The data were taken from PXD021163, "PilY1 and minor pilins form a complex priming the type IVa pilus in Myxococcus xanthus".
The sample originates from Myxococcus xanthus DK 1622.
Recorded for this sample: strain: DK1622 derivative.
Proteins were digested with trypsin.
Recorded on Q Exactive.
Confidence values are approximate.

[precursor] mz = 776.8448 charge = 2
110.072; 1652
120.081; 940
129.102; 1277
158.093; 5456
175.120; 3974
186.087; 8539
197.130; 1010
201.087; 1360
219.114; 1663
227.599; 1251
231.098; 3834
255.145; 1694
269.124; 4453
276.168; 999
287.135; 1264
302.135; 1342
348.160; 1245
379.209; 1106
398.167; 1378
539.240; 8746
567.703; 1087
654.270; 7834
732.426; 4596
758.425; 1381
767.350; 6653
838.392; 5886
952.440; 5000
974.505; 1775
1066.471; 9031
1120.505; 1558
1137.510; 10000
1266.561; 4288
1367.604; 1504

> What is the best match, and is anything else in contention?
NATEANNAIN(deam)C(cam)GFR
Conf.: very high
Runners-up: none close

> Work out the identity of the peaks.
120.081 is imm(F), 158.093 is a2, 175.120 is y1, 186.087 is b2, 201.087 is internal EA, 231.098 is internal TE, 269.124 is b3-H2O, 287.135 is b3, 302.135 is internal ATE, 379.209 is y3, 398.167 is b4-H2O, 539.240 is y4, 654.270 is y5, 767.350 is y6, 838.392 is y7, 952.440 is y8, 1066.471 is y9, 1137.510 is y10, 1266.561 is y11, 1367.604 is y12